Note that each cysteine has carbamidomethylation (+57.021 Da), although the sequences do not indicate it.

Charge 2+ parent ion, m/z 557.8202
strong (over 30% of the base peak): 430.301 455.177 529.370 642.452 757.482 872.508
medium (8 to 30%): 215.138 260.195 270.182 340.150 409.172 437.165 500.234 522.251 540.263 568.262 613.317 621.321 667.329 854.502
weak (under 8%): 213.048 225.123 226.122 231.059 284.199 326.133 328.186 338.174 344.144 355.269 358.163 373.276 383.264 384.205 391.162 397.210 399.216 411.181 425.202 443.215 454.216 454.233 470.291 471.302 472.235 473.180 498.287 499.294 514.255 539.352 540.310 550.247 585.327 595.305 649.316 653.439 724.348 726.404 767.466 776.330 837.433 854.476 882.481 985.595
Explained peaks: {"260.195": "y2", "373.276": "y3", "430.301": "y4", "529.370": "y5", "642.452": "y6", "757.482": "y7", "872.508": "y8", "985.595": "y9", "358.163": "b3", "473.180": "b4", "355.269": "y3-H2O", "854.502": "y8-H2O", "225.123": "b2-H2O", "340.150": "b3-H2O", "455.177": "b4-H2O", "568.262": "b5-H2O", "667.329": "b6-H2O", "724.348": "b7-H2O", "837.433": "b8-H2O", "215.138": "a2", "231.059": "int(DD)", "270.182": "int(LVG)", "284.199": "int(GLI)", "328.186": "int(DLV)", "344.144": "int(LDD)", "383.264": "int(LVGL)", "443.215": "int(DDLV)"}
First choice: ELDDLVGLIK (prob. 0.99)
PTMs: none
Chemical formula: C50H87N11O17
Monoisotopic mass: 1113.6281 Da
Organism: Caulobacter vibrioides
Precursor neutral mass: 1113.626 Da
Residues the ladder does not order: I9-K10

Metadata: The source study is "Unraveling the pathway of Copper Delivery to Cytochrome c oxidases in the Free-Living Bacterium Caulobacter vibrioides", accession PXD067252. Sampled organism(s): Caulobacter vibrioides NA1000. Proteins were digested with trypsin. The experiment used timsTOF Pro as its mass spectrometer.